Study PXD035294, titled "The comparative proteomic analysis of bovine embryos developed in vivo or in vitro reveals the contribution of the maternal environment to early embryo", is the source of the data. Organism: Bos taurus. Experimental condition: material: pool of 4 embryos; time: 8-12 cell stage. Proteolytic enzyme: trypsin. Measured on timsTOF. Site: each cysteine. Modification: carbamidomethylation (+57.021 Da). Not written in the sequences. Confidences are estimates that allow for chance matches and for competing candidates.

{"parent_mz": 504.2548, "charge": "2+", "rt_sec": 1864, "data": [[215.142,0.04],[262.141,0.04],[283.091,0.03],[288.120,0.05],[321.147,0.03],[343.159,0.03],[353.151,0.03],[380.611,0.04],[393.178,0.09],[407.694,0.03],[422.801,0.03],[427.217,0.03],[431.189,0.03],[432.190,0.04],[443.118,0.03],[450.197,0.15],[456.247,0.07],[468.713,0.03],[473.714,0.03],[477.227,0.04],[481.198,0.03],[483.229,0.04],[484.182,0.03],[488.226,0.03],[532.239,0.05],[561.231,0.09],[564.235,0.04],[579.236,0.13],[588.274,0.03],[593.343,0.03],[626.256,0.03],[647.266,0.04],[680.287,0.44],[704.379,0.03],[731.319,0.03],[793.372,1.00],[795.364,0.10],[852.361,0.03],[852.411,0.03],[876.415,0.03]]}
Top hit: TLLTEGMDK - 99%
Modifications: none
Formula: C42H74N10O16S
Theoretical neutral mass: 1006.5005 Da
Share of listed intensity explained: 66%
Bond coverage: 6 of 8
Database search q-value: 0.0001
Source protein: UDP-glucose ceramide glucosyltransferase-like 1 (UGGT2, A0AAA9RVW3)
Protein positions: 827-835
Species: Bos taurus
Order not fixed by the main ion series: T1-L2, D8-K9
Identified fragments: 215.142 is b2, 262.141 is y2, 288.120 is internal-TEG, 393.178 is y3, 432.190 is y4-H2O, 450.197 is y4, 561.231 is y5-H2O, 579.236 is y5, 680.287 is y6, 793.372 is y7